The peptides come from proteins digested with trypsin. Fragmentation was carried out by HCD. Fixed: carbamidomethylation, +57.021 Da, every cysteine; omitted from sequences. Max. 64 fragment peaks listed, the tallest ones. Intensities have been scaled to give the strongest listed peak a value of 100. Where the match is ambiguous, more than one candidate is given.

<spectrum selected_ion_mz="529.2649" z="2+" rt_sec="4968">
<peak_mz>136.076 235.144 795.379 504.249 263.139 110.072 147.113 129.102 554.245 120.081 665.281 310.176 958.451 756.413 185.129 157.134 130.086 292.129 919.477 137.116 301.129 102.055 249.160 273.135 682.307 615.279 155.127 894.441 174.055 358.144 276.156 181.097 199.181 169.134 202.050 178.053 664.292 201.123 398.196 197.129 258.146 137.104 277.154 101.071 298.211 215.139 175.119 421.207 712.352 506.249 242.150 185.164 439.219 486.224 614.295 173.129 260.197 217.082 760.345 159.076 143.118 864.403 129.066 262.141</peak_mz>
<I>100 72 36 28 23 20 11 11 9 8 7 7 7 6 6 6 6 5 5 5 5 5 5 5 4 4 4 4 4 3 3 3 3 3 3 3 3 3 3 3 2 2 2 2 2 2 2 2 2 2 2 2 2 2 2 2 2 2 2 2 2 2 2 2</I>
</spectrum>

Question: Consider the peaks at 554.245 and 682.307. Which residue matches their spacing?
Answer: Measured gap 128.062 versus residue mass 128.059: a match to glutamine (Q).

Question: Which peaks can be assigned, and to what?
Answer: {"immonium Y": 136.08, "a2": 235.14, "b2": 263.14, "y1": 147.11, "y1-18": 129.10, "y4": 554.25, "y5-17": 665.28, "y2": 310.18, "y7": 958.45, "y1-17": 130.09, "immonium E": 102.06, "YL-28 internal": 249.16, "y5": 682.31, "y5-18": 664.29, "y6(2+)": 398.20, "YL internal": 277.15, "immonium Q": 101.07, "y3-18": 421.21, "LQ internal": 242.15, "y3": 439.22}

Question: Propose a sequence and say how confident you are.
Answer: VYLQN[Deamidated]EYK
Conf.: 0.99

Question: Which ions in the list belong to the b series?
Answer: b2.

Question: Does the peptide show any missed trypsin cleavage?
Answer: The peptide contains none.

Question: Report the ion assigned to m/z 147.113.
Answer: Ion y1 is the peak at m/z 147.113: the last residue (K), charge 1+.